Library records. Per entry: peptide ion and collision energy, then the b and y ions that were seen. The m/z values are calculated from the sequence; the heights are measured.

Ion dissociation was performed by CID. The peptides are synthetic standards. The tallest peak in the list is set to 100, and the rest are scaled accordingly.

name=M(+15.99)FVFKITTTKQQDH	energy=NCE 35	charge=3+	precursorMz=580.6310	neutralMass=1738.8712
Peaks
271.104, 2 <y2>
295.111, 17 <b2>
328.162, 2 <y5(2+)>
378.685, 5 <y6(2+)>
394.180, 22 <b3>
399.162, 2 <y3>
429.209, 6 <y7(2+)>
442.241, 2 <b7(2+)>
479.733, 9 <y8(2+)>
492.765, 2 <b8(2+)>
527.221, 12 <y4>
536.275, 13 <y9(2+)>
541.248, 8 <b4>
543.289, 2 <b9(2+)>
600.323, 12 <y10(2+)>
607.336, 1 <b10(2+)>
655.316, 13 <y5>
669.343, 2 <b5>
671.365, 4 <b11(2+)>
673.857, 40 <y11(2+)>
723.391, 100 <y12(2+)>
735.395, 4 <b12(2+)>
756.363, 10 <y6>
782.427, 3 <b6>
792.908, 59 <b13(2+)>
796.925, 22 <y13(2+)>
857.411, 8 <y7>
883.475, 3 <b7>
958.459, 9 <y8>
984.522, 2 <b8>
1071.543, 3 <y9>
1085.570, 2 <b9>
1213.665, 1 <b10>

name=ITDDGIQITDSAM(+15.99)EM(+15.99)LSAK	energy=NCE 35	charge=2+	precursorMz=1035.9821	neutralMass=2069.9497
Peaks
305.182, 3 <y3>
418.266, 3 <y4>
445.193, 4 <b4>
502.214, 4 <b5>
565.301, 5 <y5>
608.265, 2 <y11(2+)>
615.298, 11 <b6>
694.344, 7 <y6>
728.837, 2 <y13(2+)>
743.357, 15 <b7>
785.379, 1 <y14(2+)>
813.889, 2 <y15(2+)>
841.379, 11 <y7>
856.441, 24 <b8>
871.403, 8 <y16(2+)>
912.417, 14 <y8>
928.916, 4 <y17(2+)>
957.489, 7 <b9>
979.440, 4 <y18(2+)>
999.449, 29 <y9>
1072.516, 7 <b10>
1114.475, 30 <y10>
1159.548, 3 <b11>
1215.523, 100 <y11>
1230.585, 3 <b12>
1328.607, 35 <y12>
1377.620, 3 <b13>
1456.666, 40 <y13>
1506.663, 3 <b14>
1569.750, 2 <y14>
1626.771, 7 <y15>
1653.698, 2 <b15>
1766.782, 4 <b16>
1853.814, 2 <b17>
1924.851, 2 <b18>

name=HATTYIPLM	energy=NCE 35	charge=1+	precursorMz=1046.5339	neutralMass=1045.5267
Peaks
360.195, 3 <y3>
473.279, 1 <y4>
574.262, 13 <b5>
687.346, 100 <b6>
784.399, 3 <b7>
897.483, 13 <b8>

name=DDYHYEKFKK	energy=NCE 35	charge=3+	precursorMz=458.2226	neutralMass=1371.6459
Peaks
147.113, 4 <y1>
231.061, 17 <b2>
275.689, 9 <y4(2+)>
340.211, 1 <y5(2+)>
394.124, 2 <b3>
421.742, 8 <y6(2+)>
422.276, 12 <y3>
476.196, 1 <b7(2+)>
490.272, 17 <y7(2+)>
531.183, 5 <b4>
550.371, 4 <y4>
571.803, 100 <y8(2+)>
613.777, 39 <b9(2+)>
629.317, 7 <y9(2+)>
694.247, 2 <b5>
823.289, 6 <b6>
842.477, 3 <y6>
1098.453, 1 <b8>

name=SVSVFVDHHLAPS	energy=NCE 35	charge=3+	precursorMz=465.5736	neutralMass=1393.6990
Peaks
187.108, 11 <b2>
203.103, 11 <y2>
274.140, 2 <y3>
438.222, 2 <y8(2+)>
511.756, 3 <y9(2+)>
561.291, 9 <y10(2+)>
596.809, 30 <b11(2+)>
604.807, 100 <y11(2+)>
645.336, 3 <b12(2+)>
654.341, 2 <y12(2+)>

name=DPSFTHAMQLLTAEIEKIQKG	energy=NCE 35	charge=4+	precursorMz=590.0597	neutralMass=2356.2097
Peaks
204.134, 1 <y2>
213.087, 7 <b2>
287.190, 1 <y5(2+)>
300.119, 4 <b3>
315.519, 1 <y8(3+)>
343.151, 1 <b6(2+)>
378.669, 3 <b7(2+)>
408.253, 3 <y7(2+)>
410.575, 3 <y11(3+)>
444.189, 7 <b8(2+)>
445.277, 5 <y4>
447.187, 2 <b4>
448.270, 2 <y12(3+)>
472.774, 3 <y8(2+)>
490.956, 3 <y13(3+)>
508.293, 30 <y9(2+)>
534.636, 3 <y14(3+)>
548.235, 3 <b5>
558.817, 60 <y10(2+)>
564.761, 29 <b10(2+)>
573.372, 10 <y5>
604.001, 7 <y16(3+)>
615.359, 45 <y11(2+)>
621.303, 10 <b11(2+)>
638.321, 42 <b17(3+)>
671.827, 36 <b12(2+)>
676.015, 1 <b18(3+)>
685.294, 2 <b6>
686.707, 28 <y18(3+)>
702.414, 4 <y6>
707.345, 1 <b13(2+)>
715.717, 100 <y19(3+)>
718.701, 8 <b19(3+)>
735.930, 13 <y13(2+)>
748.068, 6 <y20(3+)>
756.331, 4 <b7>
761.400, 2 <b20(3+)>
771.867, 2 <b14(2+)>
801.450, 6 <y14(2+)>
815.499, 3 <y7>
828.409, 2 <b15(2+)>
836.969, 7 <y15(2+)>
887.372, 3 <b8>
905.498, 3 <y16(2+)>
944.541, 2 <y8>
956.022, 3 <y17(2+)>
956.977, 1 <b17(2+)>
1015.578, 6 <y9>
1128.514, 3 <b10>

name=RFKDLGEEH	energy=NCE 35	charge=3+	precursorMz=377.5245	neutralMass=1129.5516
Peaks
143.063, 2 <y2(2+)>
156.077, 24 <y1>
207.585, 3 <y3(2+)>
216.640, 2 <b3(2+)>
236.095, 2 <y4(2+)>
274.153, 55 <b4(2+)>
285.119, 17 <y2>
292.637, 18 <y5(2+)>
304.177, 17 <b2>
330.695, 59 <b5(2+)>
350.151, 10 <y6(2+)>
359.206, 31 <b6(2+)>
414.162, 17 <y3>
423.727, 37 <b7(2+)>
432.272, 35 <b3>
471.183, 100 <y4>
487.733, 22 <y8(2+)>
547.299, 33 <b4>
584.267, 23 <y5>
660.383, 3 <b5>
699.294, 5 <y6>

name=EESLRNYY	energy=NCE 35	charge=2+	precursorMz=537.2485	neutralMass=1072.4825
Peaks
182.081, 100 <y1>
259.092, 16 <b2>
345.145, 32 <y2>
346.124, 5 <b3>
408.206, 27 <y6(2+)>
446.712, 46 <b7(2+)>
459.209, 19 <b4>
472.727, 5 <y7(2+)>
615.289, 65 <y4>
728.373, 14 <y5>
729.353, 11 <b6>
815.405, 49 <y6>
892.416, 38 <b7>

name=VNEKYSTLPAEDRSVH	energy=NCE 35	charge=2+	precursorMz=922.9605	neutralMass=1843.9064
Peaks
342.177, 1 <y3>
343.161, 7 <b3>
471.256, 6 <b4>
498.278, 21 <y4>
516.772, 3 <b9(2+)>
606.304, 4 <y11(2+)>
613.305, 21 <y5>
616.812, 15 <b11(2+)>
634.320, 29 <b5>
674.325, 3 <b12(2+)>
687.836, 4 <y12(2+)>
721.352, 10 <b6>
742.348, 11 <y6>
751.884, 34 <y13(2+)>
795.892, 3 <b14(2+)>
813.385, 9 <y7>
816.405, 18 <y14(2+)>
822.399, 15 <b7>
845.426, 40 <b15(2+)>
873.426, 12 <y15(2+)>
910.438, 100 <y8>
935.483, 31 <b8>
1023.522, 41 <y9>
1032.536, 2 <b9>
1103.573, 3 <b10>
1124.569, 29 <y10>
1211.601, 79 <y11>
1232.616, 11 <b11>
1347.643, 20 <b12>
1374.665, 54 <y12>
1502.760, 2 <y13>
1503.744, 4 <b13>
1590.776, 3 <b14>
1631.802, 1 <y14>
1689.844, 24 <b15>

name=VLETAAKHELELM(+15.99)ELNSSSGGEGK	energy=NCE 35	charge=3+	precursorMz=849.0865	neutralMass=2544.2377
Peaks
333.177, 1 <y3>
342.202, 3 <b3>
354.662, 1 <y8(2+)>
390.198, 5 <y4>
425.743, 1 <b8(2+)>
443.250, 3 <b4>
447.220, 8 <y5>
468.225, 2 <y10(2+)>
490.264, 3 <b9(2+)>
514.287, 4 <b5>
532.746, 4 <y11(2+)>
534.252, 14 <y6>
546.806, 5 <b10(2+)>
585.324, 5 <b6>
606.264, 6 <y12(2+)>
611.327, 15 <b11(2+)>
621.284, 23 <y7>
662.806, 7 <y13(2+)>
667.869, 24 <b12(2+)>
708.316, 36 <y8>
713.419, 4 <b7>
727.327, 6 <y14(2+)>
741.387, 23 <b13(2+)>
783.869, 7 <y15(2+)>
805.908, 38 <b14(2+)>
822.359, 100 <y9>
862.450, 16 <b15(2+)>
916.920, 7 <y17(2+)>
919.472, 33 <b16(2+)>
935.443, 35 <y10>
962.988, 21 <b17(2+)>
979.521, 10 <b9>
980.968, 7 <y18(2+)>
1006.504, 9 <b18(2+)>
1016.486, 19 <y19(2+)>
1050.020, 6 <b19(2+)>
1052.005, 17 <y20(2+)>
1064.485, 36 <y11>
1078.531, 5 <b20(2+)>
1092.605, 14 <b10>
1102.529, 22 <y21(2+)>
1107.041, 6 <b21(2+)>
1167.050, 41 <y22(2+)>
1171.563, 29 <b22(2+)>
1200.073, 3 <b23(2+)>
1211.521, 22 <y12>
1221.647, 15 <b11>
1223.592, 6 <y23(2+)>
1324.605, 8 <y13>
1334.731, 7 <b12>
1453.647, 5 <y14>

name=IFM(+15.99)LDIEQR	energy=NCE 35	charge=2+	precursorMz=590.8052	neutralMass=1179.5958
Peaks
175.119, 3 <y1>
261.160, 19 <b2>
303.178, 18 <y2>
408.195, 45 <b3>
432.220, 40 <y3>
460.729, 53 <y7(2+)>
521.279, 20 <b4>
534.263, 60 <y8(2+)>
545.304, 29 <y4>
636.306, 23 <b5>
660.331, 67 <y5>
749.390, 21 <b6>
773.415, 87 <y6>
878.433, 12 <b7>
920.451, 100 <y7>
1006.491, 9 <b8>
1067.519, 4 <y8>

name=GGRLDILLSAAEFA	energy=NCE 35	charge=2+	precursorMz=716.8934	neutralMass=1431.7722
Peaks
237.123, 12 <y2>
366.166, 3 <y3>
384.235, 1 <b4>
419.761, 2 <b8(2+)>
437.203, 6 <y4>
463.277, 1 <b9(2+)>
499.262, 10 <b5>
508.240, 6 <y5>
534.314, 13 <b11(2+)>
595.272, 25 <y6>
598.835, 43 <b12(2+)>
612.346, 15 <b6>
659.872, 7 <y12(2+)>
672.370, 100 <b13(2+)>
688.383, 5 <y13(2+)>
708.356, 42 <y7>
725.430, 15 <b7>
821.440, 8 <y8>
838.515, 55 <b8>
925.547, 15 <b9>
934.524, 2 <y9>
996.584, 22 <b10>
1067.621, 22 <b11>
1196.663, 38 <b12>

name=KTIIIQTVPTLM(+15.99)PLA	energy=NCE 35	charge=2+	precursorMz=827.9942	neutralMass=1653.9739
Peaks
300.192, 20 <y3>
447.227, 11 <y4>
456.318, 4 <b4>
560.311, 1 <y5>
569.402, 11 <b5>
661.359, 1 <y6>
678.402, 4 <b12(2+)>
697.461, 7 <b6>
726.928, 5 <b13(2+)>
758.412, 100 <y7>
783.470, 15 <b14(2+)>
798.508, 9 <b7>
857.480, 9 <y8>
897.577, 96 <b8>
958.528, 7 <y9>
994.630, 1 <b9>
1086.586, 11 <y10>
1095.677, 3 <b10>
1199.670, 5 <y11>
1208.761, 21 <b11>
1355.797, 64 <b12>

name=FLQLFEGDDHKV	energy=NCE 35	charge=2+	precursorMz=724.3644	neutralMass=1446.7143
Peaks
246.181, 10 <y2>
261.160, 17 <b2>
383.240, 35 <y3>
389.218, 62 <b3>
473.717, 4 <y8(2+)>
498.267, 17 <y4>
502.302, 24 <b4>
530.259, 3 <y9(2+)>
594.288, 53 <y10(2+)>
613.294, 8 <y5>
649.371, 23 <b5>
650.830, 21 <y11(2+)>
665.825, 38 <b11(2+)>
670.315, 63 <y6>
778.413, 20 <b6>
799.358, 50 <y7>
835.435, 5 <b7>
946.427, 100 <y8>
950.462, 9 <b8>
1059.510, 69 <y9>
1065.489, 13 <b9>
1187.569, 19 <y10>
1202.548, 20 <b10>